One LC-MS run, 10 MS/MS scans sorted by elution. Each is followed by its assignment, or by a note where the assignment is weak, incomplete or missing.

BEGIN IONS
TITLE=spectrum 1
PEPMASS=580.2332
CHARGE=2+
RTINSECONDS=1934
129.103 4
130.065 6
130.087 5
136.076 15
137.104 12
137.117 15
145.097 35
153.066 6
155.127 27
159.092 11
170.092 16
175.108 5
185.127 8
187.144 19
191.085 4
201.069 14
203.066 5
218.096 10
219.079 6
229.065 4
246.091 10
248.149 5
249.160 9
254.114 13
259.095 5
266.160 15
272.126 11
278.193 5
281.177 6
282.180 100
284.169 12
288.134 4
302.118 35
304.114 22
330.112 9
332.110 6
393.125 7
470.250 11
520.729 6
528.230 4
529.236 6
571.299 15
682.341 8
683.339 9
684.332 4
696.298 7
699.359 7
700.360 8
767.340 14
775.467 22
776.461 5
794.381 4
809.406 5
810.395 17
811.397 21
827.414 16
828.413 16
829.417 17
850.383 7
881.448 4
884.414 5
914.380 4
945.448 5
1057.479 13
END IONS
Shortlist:
* NMM[+15.9949]AAC[+125.0477]DPR[+10.0083], 75%
Peak assignments: 282.180 y2+, 767.340 y6+, 218.096 a2+, 246.091 b2+, 185.127 y1+, 696.298 y5+, 393.125 b3+, 914.380 y7+, 229.065 b2-NH3+

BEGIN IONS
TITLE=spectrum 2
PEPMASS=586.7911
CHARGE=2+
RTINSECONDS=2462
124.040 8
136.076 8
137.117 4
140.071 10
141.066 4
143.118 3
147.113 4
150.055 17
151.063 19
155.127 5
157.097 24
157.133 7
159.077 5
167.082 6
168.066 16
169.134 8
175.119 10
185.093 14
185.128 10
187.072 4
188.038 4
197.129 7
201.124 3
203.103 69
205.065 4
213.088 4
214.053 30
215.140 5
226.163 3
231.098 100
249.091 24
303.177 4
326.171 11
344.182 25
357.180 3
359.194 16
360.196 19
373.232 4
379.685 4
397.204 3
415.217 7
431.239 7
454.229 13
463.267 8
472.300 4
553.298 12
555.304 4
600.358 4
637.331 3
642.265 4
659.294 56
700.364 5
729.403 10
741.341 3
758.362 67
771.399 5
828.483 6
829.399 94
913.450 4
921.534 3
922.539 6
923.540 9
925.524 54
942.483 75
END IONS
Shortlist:
* TQ[+0.9840]LAVC[+125.0477]QQR, 90%
Taxon: Homo sapiens
Peak assignments: 231.098 b2+, 829.399 y6+, 942.483 y7+, 203.103 a2+, 758.362 y5+, 659.294 y4+, 344.182 b3+, 326.171 b3-H2O+, 175.119 y1+, 185.128 internal LA, 415.217 b4+, 431.239 y3+, 157.133 internal LA-CO, 642.265 y4-NH3+, 213.088 b2-H2O+, 303.177 y2+, 379.685 y5++, 741.341 y5-NH3+, 397.204 b4-H2O+

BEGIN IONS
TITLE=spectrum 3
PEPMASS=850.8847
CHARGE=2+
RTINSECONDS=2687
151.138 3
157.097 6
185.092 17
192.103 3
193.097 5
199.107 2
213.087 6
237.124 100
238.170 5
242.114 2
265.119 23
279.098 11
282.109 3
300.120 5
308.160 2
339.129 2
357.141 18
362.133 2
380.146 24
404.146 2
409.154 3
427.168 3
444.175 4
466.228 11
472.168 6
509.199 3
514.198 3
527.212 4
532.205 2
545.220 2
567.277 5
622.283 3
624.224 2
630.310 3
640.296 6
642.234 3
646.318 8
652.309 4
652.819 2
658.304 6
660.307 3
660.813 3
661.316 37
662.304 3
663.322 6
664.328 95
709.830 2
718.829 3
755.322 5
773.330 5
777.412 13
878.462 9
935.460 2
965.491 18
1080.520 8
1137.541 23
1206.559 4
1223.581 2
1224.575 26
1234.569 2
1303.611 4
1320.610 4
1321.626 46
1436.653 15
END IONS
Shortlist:
* TYDPSGDSTLPTC[+125.0477]SK[+4.0251], 90%
Taxon: Homo sapiens
Peak assignments: 237.124 a2+, 664.328 y5+, 1321.626 y12+, 661.316 y12++, 1224.575 y11+, 380.146 b3+, 265.119 b2+, 1137.541 y10+, 357.141 internal DPSG, 965.491 y8+, 185.092 internal PS, 1436.653 y13+, 777.412 y6+, 466.228 y3+, 279.098 internal YD, 878.462 y7+, 646.318 y5-H2O+, 1080.520 y9+, 157.097 internal PS-CO, 213.087 internal DP, 300.120 internal DPS, 238.170 y2+, 567.277 y4+, 652.309 y12-H2O++, 1206.559 y11-H2O+, 1303.611 y12-H2O+, 444.175 internal PSGDS, 282.109 internal DPS-H2O, 718.829 y13++, 514.198 internal PTC[+125.0477]S, 151.138 y1+, 427.168 internal PTC[+125.0477], 409.154 internal PTC[+125.0477]-H2O, 362.133 b3-H2O+, 545.220 internal PSGDST, 709.830 y13-H2O++, 242.114 internal PSG, 199.107 internal PT

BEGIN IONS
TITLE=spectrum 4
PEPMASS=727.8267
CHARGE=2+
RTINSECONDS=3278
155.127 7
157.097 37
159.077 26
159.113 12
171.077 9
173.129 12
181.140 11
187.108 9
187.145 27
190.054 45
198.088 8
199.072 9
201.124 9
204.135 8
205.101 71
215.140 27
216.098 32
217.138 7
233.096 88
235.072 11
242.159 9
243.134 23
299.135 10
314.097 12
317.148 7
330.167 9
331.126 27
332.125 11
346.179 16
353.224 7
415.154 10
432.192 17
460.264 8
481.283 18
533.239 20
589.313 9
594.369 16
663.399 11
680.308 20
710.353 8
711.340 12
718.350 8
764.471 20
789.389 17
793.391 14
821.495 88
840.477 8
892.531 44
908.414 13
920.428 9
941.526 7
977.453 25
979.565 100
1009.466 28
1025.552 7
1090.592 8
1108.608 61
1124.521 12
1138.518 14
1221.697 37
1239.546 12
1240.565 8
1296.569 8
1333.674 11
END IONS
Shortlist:
* TGGTQ[+0.9840]TDLFTC[+125.0477]GK, 90%
Peak assignments: 216.098 b3+, 1009.466 y8+, 159.077 b2+, 533.239 y4+, 680.308 y5+, 432.192 y3+, 1138.518 y9+, 793.391 y6+, 908.414 y7+, 1239.546 y10+, 299.135 b4-H2O+, 187.108 y2-NH3+, 204.135 y2+, 198.088 b3-H2O+, 1296.569 y11+, 317.148 b4+

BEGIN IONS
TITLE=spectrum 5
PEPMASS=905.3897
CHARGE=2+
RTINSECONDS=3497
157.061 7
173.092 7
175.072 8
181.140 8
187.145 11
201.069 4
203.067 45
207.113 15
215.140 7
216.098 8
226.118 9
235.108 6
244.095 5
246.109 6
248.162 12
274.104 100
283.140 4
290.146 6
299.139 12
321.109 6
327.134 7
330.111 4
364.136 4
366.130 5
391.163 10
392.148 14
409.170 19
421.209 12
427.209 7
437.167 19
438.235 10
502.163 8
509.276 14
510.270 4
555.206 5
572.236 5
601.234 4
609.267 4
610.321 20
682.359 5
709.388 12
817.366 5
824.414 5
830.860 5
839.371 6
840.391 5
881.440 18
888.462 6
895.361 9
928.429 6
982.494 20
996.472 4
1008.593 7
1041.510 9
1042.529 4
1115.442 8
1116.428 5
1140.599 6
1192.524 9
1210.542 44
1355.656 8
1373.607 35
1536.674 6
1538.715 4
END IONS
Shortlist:
* SDAYYC[+125.0477]TGDVTAW[+3.9949]TK, 40%
Peak assignments: 274.104 b3+, 203.067 b2+, 1210.542 y10+, 1373.607 y11+, 982.494 y9+, 610.321 y5+, 409.170 a4+, 437.167 b4+, 881.440 y8+, 207.113 internal AY-CO, 509.276 y4+, 248.162 y2+, 421.209 y3-NH3+, 709.388 y6+, 299.139 internal YY-CO, 438.235 y3+, 1192.524 y10-H2O+, 502.163 internal C[+125.0477]TGD, 175.072 a2+, 327.134 internal YY, 173.092 internal TA, 235.108 internal AY, 1536.674 y12+, 246.109 a3+, 824.414 y7+, 330.111 internal C[+125.0477]T

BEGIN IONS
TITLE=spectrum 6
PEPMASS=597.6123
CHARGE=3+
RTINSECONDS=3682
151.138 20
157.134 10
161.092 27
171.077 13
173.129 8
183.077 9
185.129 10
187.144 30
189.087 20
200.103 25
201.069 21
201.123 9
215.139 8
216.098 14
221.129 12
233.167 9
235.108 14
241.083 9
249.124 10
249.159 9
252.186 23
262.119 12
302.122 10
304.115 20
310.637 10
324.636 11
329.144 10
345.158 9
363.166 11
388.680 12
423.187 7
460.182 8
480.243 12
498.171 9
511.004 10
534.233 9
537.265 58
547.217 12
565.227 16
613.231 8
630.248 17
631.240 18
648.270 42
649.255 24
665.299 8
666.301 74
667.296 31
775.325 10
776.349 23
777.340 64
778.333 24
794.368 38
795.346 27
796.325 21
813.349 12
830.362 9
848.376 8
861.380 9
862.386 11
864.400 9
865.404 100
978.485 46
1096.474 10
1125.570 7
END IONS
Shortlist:
* TSDFNTFLAQEGC[+125.0477]TK[+4.0251], 90%
Taxon: Homo sapiens
Peak assignments: 865.404 y7+, 666.301 y5+, 777.340 y6-NH3+, 537.265 y4+, 978.485 y8+, 648.270 b6-H2O+, 794.368 y6+, 161.092 a2+, 200.103 internal AQ, 252.186 y2+, 776.349 y6-H2O+, 151.138 y1+, 304.115 b3+, 189.087 b2+, 565.227 b5+, 216.098 internal NT, 171.077 b2-H2O+, 813.349 b7+, 221.129 internal TF-CO, 388.680 y6-H2O++, 480.243 y3+, 547.217 b5-H2O+, 262.119 internal FN, 363.166 internal FNT, 157.134 internal LA-CO, 185.129 internal LA, 249.124 internal TF, 329.144 internal AQE, 345.158 internal FNT-H2O, 848.376 y7-NH3+

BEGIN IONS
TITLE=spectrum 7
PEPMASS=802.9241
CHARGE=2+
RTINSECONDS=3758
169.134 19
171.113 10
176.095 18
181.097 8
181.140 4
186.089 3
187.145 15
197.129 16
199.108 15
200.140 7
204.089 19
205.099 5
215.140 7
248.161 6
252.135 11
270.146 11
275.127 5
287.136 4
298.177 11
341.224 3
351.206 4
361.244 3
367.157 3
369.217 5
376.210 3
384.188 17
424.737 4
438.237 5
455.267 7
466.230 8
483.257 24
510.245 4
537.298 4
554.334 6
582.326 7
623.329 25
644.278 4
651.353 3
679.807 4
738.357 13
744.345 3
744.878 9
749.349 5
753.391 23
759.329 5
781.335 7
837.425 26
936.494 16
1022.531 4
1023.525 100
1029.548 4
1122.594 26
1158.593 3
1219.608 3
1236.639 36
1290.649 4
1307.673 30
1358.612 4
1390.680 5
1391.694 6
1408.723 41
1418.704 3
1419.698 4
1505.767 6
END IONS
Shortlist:
* VPTANVSVVDLTC[+125.0477]R[+6.0201], 90%
Taxon: Homo sapiens
Peak assignments: 1023.525 y8+, 1408.723 y12+, 1236.639 y10+, 1307.673 y11+, 837.425 y6+, 1122.594 y9+, 623.329 y4+, 483.257 b5+, 753.391 y13++, 169.134 a2+, 384.188 internal PTAN, 936.494 y7+, 197.129 b2+, 199.108 internal PT, 187.145 internal LT-CO, 738.357 y5+, 252.135 internal PTA-H2O, 270.146 internal PTA, 298.177 b3+, 171.113 internal PT-CO, 744.878 y13-NH3++, 466.230 b5-NH3+, 181.097 internal PT-H2O, 582.326 b6+, 215.140 internal LT, 1505.767 y13+, 554.334 a6+, 1391.694 y12-NH3+, 369.217 b4+, 510.245 y3+, 351.206 b4-H2O+, 1290.649 y11-NH3+, 287.136 internal TAN, 181.140 y1+, 186.089 internal AN, 651.353 b7-H2O+, 1219.608 y10-NH3+

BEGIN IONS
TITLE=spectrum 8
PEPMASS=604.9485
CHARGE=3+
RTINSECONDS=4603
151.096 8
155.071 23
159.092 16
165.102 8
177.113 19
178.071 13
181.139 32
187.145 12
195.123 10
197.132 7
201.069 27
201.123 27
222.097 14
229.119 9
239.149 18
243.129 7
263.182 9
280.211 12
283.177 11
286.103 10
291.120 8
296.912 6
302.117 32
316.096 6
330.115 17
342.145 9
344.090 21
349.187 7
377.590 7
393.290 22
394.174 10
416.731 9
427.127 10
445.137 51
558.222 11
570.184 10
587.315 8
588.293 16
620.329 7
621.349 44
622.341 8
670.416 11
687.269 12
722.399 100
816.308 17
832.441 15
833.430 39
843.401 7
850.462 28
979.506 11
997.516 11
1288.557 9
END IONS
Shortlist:
* TC[+125.0477]DLEEFQTC[+125.0477]LVR[+6.0201], 90%
Taxon: Homo sapiens
Peak assignments: 722.399 y5+, 445.137 b3+, 621.349 y4+, 833.430 y6-NH3+, 181.139 y1+, 302.117 a2+, 850.462 y6+, 201.123 internal DL-CO, 393.290 y3+, 344.090 internal C[+125.0477]D, 816.308 b6+, 330.115 b2+, 832.441 y6-H2O+, 280.211 y2+, 687.269 b5+, 979.506 y7-H2O+, 997.516 y7+, 558.222 b4+, 427.127 b3-H2O+, 263.182 y2-NH3+, 416.731 y6-H2O++, 229.119 internal DL, 316.096 internal C[+125.0477]D-CO

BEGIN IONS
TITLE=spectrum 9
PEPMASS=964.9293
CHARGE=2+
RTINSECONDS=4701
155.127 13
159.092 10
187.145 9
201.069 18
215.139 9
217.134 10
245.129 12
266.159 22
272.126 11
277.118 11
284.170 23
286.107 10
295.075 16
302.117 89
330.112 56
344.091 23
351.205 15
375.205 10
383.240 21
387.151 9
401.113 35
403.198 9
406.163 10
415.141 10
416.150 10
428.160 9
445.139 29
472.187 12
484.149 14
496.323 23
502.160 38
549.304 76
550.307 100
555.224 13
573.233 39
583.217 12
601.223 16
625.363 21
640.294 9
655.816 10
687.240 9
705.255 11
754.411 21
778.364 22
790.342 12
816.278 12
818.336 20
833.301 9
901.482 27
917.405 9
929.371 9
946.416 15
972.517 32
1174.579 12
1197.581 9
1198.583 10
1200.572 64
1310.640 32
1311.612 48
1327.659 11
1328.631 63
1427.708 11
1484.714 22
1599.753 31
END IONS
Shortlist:
* TC[+125.0477]DGVQC[+125.0477]AFEELVEK[+8.0142], 90%
Taxon: Homo sapiens
Peak assignments: 302.117 a2+, 1200.572 y9+, 1328.631 y10+, 330.112 b2+, 1311.612 y10-NH3+, 573.233 a5+, 502.160 b4+, 401.113 internal C[+125.0477]DG, 972.517 y8+, 1310.640 y10-H2O+, 1599.753 y13+, 445.139 b3+, 901.482 y7+, 284.170 y2+, 344.091 internal C[+125.0477]D, 496.323 y4+, 266.159 y2-H2O+, 1484.714 y12+, 754.411 y6+, 625.363 y5+, 383.240 y3+, 601.223 b5+, 484.149 b4-H2O+, 155.127 y1+, 583.217 b5-H2O+, 1427.708 y11+, 277.118 internal FE, 272.126 internal DGV, 406.163 internal FEE, 655.816 y10-H2O++, 428.160 internal QC[+125.0477]A

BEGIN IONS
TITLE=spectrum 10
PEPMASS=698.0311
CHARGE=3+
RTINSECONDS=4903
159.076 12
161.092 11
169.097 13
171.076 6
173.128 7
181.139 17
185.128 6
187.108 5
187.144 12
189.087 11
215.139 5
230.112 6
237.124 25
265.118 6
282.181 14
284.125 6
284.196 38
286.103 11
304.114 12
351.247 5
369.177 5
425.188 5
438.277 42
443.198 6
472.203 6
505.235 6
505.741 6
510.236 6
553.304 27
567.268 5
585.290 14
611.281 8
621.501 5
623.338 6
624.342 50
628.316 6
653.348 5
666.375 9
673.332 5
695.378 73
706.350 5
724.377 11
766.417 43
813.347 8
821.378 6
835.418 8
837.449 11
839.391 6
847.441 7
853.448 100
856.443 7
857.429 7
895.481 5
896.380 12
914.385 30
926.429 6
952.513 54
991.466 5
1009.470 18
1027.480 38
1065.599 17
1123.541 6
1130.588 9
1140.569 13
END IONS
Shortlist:
* TSDPALC[+125.0477]TLIVSAAADSAVR[+6.0201], 90%
Taxon: Homo sapiens
Peak assignments: 853.448 y9+, 695.378 y7+, 952.513 y10+, 624.342 y6+, 766.417 y8+, 438.277 y4+, 1027.480 b9+, 914.385 b8+, 553.304 y5+, 1009.470 b9-H2O+, 181.139 y1+, 1065.599 y11+, 282.181 internal PAL, 585.290 b6+, 1140.569 b10+, 169.097 internal PA, 187.144 internal TL-CO, 896.380 b8-H2O+, 159.076 internal SA, 304.114 b3+, 837.449 y16-H2O++, 286.103 b3-H2O+, 161.092 a2+, 189.087 b2+, 813.347 b7+, 171.076 b2-H2O+, 185.128 internal AL, 472.203 b5+, 230.112 internal SAA, 284.125 internal DPA, 510.236 internal PALC[+125.0477], 443.198 internal LC[+125.0477]T, 215.139 internal TL, 425.188 internal LC[+125.0477]T-H2O, 351.247 y3+, 187.108 internal VS

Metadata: The biological material was derived from Homo sapiens. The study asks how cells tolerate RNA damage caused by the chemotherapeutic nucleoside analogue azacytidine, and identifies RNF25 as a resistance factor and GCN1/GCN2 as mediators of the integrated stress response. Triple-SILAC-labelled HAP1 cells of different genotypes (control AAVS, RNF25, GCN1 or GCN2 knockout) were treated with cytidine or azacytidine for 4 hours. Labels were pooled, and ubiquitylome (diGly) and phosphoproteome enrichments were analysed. Recorded for this sample: strain: HAP1; material: cells; dose: 5 µM; time: 4 hours; extract: diGly (ubiquitin remnant) peptide enrichment. The peptides result from digestion with trypsin. Fragmentation by HCD; spectra measured on Q Exactive Plus.